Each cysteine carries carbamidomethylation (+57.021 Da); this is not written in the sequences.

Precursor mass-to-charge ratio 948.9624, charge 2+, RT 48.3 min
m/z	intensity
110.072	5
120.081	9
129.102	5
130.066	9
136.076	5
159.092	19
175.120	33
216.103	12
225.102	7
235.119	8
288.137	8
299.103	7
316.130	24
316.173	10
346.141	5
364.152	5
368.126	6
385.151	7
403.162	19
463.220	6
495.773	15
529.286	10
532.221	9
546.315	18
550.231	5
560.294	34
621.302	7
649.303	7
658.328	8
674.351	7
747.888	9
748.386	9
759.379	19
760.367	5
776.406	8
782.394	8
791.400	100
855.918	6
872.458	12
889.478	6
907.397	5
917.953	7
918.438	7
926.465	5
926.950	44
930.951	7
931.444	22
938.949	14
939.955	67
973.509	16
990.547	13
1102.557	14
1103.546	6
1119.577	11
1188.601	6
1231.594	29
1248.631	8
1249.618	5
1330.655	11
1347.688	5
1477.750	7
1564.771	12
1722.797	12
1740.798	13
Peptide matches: {"WESFVEETLTETNRR": 0.99}
Monoisotopic mass: 1895.9014 Da
Measured neutral mass: 1895.910 Da
Ions assigned:
- imm. F, 120.081
- imm. W, 159.092
- y1, 175.120
- a2, 288.137
- b2, 316.130
- int ESF-18, 346.141
- int ESF, 364.152
- b3-18, 385.151
- b3, 403.162
- int ESFV, 463.220
- y8^2, 495.773
- y4-17, 529.286
- b4-18, 532.221
- y4, 546.315
- b4, 550.231
- y9^2, 560.294
- a5, 621.302
- b5, 649.303
- y5-17, 658.328
- y11^2, 674.351
- y12^2, 747.888
- y12^2 M+1, 748.386
- y6-17, 759.379
- y6, 776.406
- y13-18^2, 782.394
- y13^2, 791.400
- y14^2, 855.918
- y7-17, 872.458
- y7, 889.478
- b7, 907.397
- p-18^2, 939.955
- y8-17, 973.509
- y8, 990.547
- y9-17, 1102.557
- y9, 1119.577
- y10-17, 1231.594
- y10, 1248.631
- y11-17, 1330.655
- y11, 1347.688
- y12-17, 1477.750
- y13-17, 1564.771
- b14, 1722.797

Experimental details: Derived from Homo sapiens. The peptides result from digestion with trypsin. Dissociation method: HCD.